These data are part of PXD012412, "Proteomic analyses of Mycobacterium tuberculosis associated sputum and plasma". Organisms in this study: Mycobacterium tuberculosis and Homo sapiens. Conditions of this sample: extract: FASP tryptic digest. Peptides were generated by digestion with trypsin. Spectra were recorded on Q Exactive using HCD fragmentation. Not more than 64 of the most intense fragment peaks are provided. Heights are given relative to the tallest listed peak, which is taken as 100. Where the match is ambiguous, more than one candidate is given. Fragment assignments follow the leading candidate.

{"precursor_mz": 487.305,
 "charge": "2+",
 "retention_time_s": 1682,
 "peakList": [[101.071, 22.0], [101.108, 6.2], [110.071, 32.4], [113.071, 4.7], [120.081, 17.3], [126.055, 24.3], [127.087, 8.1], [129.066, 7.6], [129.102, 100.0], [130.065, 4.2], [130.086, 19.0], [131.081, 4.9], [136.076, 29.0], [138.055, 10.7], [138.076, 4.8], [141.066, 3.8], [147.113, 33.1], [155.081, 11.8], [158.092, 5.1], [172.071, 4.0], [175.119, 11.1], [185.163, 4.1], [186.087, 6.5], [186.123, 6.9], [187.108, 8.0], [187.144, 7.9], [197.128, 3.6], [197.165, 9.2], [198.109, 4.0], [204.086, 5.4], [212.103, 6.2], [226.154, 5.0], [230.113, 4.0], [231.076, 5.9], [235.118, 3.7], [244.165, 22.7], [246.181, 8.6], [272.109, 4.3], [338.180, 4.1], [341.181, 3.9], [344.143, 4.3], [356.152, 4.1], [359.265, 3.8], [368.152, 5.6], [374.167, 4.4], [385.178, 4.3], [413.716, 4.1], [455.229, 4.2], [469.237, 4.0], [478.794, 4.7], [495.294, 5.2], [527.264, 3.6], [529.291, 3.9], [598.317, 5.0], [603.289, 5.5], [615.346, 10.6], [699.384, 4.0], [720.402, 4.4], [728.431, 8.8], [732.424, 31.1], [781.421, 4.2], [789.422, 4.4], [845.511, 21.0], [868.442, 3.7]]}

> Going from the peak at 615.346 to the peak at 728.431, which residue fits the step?
The difference is 113.085, which corresponds to leucine or isoleucine (L/I), residue mass 113.084.

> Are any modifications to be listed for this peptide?
No, there is none to report.

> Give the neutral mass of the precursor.
Neutral mass: 972.595 Da; formula: (m/z − 1.00728) × 2.

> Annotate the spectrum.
{"147.113": "y1", "246.181": "y2", "359.265": "y3", "244.165": "y4++", "732.424": "y7", "845.511": "y8", "615.346": "b6", "728.431": "b7", "129.102": "y1-H2O", "130.086": "y1-NH3", "598.317": "b6-NH3", "101.108": "a1", "478.794": "precursor-NH3++", "374.167": "internal GSTQ", "101.071": "immonium Q"}

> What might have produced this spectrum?
KLGSTQIVK (confidence 99%)

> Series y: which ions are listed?
y1, y2, y3, y4, y7 and y8.

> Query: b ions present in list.
b6 and b7.